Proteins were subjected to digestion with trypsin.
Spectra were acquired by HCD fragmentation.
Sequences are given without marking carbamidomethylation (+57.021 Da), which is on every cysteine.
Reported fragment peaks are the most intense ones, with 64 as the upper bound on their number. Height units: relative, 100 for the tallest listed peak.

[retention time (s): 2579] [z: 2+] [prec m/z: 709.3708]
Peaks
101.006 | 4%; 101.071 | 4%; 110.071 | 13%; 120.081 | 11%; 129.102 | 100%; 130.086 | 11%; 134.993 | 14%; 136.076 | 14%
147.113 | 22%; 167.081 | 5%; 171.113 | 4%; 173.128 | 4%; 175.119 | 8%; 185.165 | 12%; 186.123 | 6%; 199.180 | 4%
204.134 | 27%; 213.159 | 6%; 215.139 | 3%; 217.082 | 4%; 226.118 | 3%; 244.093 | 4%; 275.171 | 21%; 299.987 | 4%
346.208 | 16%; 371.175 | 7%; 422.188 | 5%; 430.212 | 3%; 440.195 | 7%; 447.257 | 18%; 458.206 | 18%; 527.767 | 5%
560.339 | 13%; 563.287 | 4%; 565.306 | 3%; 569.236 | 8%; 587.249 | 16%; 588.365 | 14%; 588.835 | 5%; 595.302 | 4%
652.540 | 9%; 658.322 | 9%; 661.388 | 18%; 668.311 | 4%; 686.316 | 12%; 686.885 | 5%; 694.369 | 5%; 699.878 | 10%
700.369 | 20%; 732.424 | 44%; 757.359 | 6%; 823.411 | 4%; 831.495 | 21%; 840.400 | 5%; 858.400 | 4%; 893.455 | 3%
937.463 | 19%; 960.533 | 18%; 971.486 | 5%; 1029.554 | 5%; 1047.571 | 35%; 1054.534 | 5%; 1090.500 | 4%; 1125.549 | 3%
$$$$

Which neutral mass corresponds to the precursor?
With 1.00728 as the proton mass, (m/z − 1.00728) × 2 = 1416.727 Da.

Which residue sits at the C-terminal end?
The residue is lysine (K).

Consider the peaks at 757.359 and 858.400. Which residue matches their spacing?
Gap: 101.041 | Match: threonine (T) | Residue mass: 101.048

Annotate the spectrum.
y1 +K	147.113
y2 +G	204.134
y3 +A	275.171
y4 +A	346.208
y5 +T	447.257
y6 +L	560.339
y7 +T	661.388
y8 +A	732.424
y9 +V	831.495
y10 +E	960.533
y11 +S	1047.571
b3 +[-17.0265]-QMK	371.175
b4 +S	458.206
b5 +E	587.249
b6 +V	686.316
b7 +A	757.359
b8 +T	858.400
b9 +L	971.486
y1-H2O	129.102
y1-NH3	130.086
y2-H2O	186.123
y11-H2O	1029.554
b4-H2O	440.195
b5-H2O	569.236
b6-H2O	668.311
b8-H2O	840.400
b10-H2O^2	527.767
b11-H2O^2	563.287
a4	430.212
a6	658.322
prec-H2O^2	700.369
internal VA	171.113
internal TL	215.139
internal SE	217.082
immonium Q	101.071

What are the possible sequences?
[-17.0265]-QMKSEVATLTAAGK, probability 99%

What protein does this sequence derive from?
ATP synthase F(1) complex subunit gamma, mitochondrial (ATP5F1C, P36542), residues 113 to 126.